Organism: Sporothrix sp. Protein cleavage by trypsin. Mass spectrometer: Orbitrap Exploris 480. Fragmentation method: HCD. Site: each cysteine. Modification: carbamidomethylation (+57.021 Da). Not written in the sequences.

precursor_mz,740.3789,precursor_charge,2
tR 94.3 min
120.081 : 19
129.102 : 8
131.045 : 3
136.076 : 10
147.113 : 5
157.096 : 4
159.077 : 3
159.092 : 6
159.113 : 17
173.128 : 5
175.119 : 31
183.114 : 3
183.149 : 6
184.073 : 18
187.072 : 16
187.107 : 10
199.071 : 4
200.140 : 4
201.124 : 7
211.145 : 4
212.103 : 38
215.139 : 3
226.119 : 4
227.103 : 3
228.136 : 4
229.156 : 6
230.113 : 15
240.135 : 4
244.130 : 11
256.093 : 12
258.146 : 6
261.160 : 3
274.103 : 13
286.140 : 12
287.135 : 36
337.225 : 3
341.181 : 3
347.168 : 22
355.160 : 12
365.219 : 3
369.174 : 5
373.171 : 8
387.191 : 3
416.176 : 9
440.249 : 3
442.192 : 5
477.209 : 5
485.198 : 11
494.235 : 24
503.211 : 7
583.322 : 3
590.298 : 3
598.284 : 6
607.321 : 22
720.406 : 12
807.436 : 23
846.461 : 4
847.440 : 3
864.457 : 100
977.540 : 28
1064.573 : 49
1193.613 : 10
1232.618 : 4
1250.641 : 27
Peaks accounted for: 175.119 -> y1 +R, 347.168 -> y3 +GD, 494.235 -> y4 +F, 607.321 -> y5 +L, 720.406 -> y6 +I, 807.436 -> y7 +S, 864.457 -> y8 +G, 977.540 -> y9 +L, 1064.573 -> y10 +S, 1193.613 -> y11 +E, 1250.641 -> y12 +G, 131.045 -> b1 +[Carbamyl]-S, 230.113 -> b2 +V, 287.135 -> b3 +G, 416.176 -> b4 +E, 503.211 -> b5 +S, 477.209 -> y4-NH3, 590.298 -> y5-NH3, 1232.618 -> y12-H2O, 212.103 -> b2-H2O, 485.198 -> b5-H2O, 598.284 -> b6-H2O, 129.102 -> internal-VG-CO, 157.096 -> internal-VG, 159.077 -> internal-GE-CO, 173.128 -> internal-SL-CO, 183.114 -> internal-SL-H2O, 187.072 -> internal-GE, 201.124 -> internal-SL, 240.135 -> internal-SLG-H2O, 256.093 -> internal-GES-H2O, 258.146 -> internal-SLG, 261.160 -> internal-LF, 274.103 -> internal-GES, 286.140 -> internal-VGE, 373.171 -> internal-VGES, 120.081 -> F immonium
Assignment: [Carbamyl]-SVGESLGSILFGDR
How sure: 90%
Other possibilities: none close
PTMs: carbamylation on the N-terminus; Theoretical neutral mass: 1478.7365 Da; Mass error: +4.5 ppm; Intensity explained: 79%; Precursor neutral mass: 1478.743 Da; Order taken from the database: G12-D13